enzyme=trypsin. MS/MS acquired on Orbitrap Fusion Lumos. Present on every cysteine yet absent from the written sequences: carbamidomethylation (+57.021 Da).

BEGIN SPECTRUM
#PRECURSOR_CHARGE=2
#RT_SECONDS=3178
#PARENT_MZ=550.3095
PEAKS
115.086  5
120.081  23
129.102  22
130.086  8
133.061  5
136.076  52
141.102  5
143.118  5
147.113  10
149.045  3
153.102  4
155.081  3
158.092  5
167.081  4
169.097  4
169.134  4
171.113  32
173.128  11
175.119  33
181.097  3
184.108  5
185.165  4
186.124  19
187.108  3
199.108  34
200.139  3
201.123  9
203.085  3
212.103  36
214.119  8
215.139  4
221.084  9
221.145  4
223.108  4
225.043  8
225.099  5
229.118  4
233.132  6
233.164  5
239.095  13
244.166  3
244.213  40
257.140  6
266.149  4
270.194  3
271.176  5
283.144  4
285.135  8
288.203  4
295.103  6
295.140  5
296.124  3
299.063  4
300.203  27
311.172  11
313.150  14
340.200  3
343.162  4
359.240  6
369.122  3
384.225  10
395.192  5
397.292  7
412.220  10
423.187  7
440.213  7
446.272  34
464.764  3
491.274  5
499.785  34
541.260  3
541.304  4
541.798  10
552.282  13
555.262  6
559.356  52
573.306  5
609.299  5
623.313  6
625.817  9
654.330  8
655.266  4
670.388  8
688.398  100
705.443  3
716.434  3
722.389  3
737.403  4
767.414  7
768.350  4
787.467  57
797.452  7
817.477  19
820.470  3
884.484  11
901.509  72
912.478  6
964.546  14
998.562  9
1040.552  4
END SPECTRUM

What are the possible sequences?
TPNVEISALR
Confidence: very strong

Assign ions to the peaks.
158.09	y1-NH3
171.11	a2
173.13	internal IS-CO
175.12	y1
181.10	b2-H2O
184.11	internal PN-CO
186.12	internal NV-CO
199.11	b2
201.12	internal IS
212.10	internal PN
214.12	internal NV
229.12	internal VE
270.19	y2-H2O
271.18	y2-NH3
288.20	y2
295.14	b3-H2O
296.12	b3-NH3
311.17	internal PNV
313.15	b3
343.16	internal NVE
359.24	y3
384.23	a4
395.19	b4-NH3
412.22	b4
440.21	internal PNVE
446.27	y4
491.27	y9-NH3++
499.79	y9++
541.26	b5
541.30	p-H2O++
541.80	p-NH3++
559.36	y5
670.39	y6-H2O
688.40	y6
787.47	y7
884.48	y8-NH3
901.51	y8
998.56	y9

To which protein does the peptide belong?
GTPase-activator protein for Ras family GTPase (EHI_017630, C4M3G8), residues 187 to 196.

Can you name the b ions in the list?
b2, b3, b4 and b5.

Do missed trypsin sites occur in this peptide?
Zero.

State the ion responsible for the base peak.
Identity of m/z 688.398: y6 - the last 6 residues (EISALR), charge 1+.